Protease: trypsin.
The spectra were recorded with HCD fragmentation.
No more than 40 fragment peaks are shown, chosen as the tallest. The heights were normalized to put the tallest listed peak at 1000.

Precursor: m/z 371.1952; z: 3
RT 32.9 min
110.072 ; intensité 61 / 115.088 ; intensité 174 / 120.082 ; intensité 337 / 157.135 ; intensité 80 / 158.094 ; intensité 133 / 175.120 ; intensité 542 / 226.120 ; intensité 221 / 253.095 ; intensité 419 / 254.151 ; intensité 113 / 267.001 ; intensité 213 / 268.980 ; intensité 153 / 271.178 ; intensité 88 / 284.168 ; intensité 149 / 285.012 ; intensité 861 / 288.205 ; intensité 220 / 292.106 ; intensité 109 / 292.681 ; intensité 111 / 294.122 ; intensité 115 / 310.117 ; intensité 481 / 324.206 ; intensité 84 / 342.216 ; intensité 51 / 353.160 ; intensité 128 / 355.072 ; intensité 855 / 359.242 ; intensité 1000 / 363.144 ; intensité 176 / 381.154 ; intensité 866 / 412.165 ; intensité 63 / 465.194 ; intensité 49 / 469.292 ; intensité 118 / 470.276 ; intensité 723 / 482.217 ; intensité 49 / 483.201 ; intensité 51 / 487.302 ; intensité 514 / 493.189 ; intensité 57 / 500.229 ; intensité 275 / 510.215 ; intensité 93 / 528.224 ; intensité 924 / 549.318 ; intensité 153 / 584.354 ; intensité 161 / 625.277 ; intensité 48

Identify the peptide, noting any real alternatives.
{"DHGAFPQALR": "firm, 99%"}

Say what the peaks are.
imm. H (110.07); imm. F (120.08); y1-NH3 (158.09); y1 (175.12); int. PQ (226.12); b2 (253.10); y2-NH3 (271.18); y5-NH3 2+ (284.17); y2 (288.21); b3-H2O (292.11); y5 2+ (292.68); b3 (310.12); y3-NH3 (342.22); a4 (353.16); y3 (359.24); b4-H2O (363.14); b4 (381.15); y4-H2O (469.29); y4-NH3 (470.28); y4 (487.30); a5 (500.23); b5-H2O (510.22); b5 (528.22); y5 (584.35); b6 (625.28)

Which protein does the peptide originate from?
Breast carcinoma-amplified sequence 4 (BCAS4, Q8TDM0), residues 141 to 150.

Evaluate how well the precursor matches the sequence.
The calculated value is m/z 371.1930, and the resulting error is +6.0 ppm.

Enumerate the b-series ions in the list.
b2, b3, b4, b5 and b6.

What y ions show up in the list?
y1, y2, y3, y4 and y5.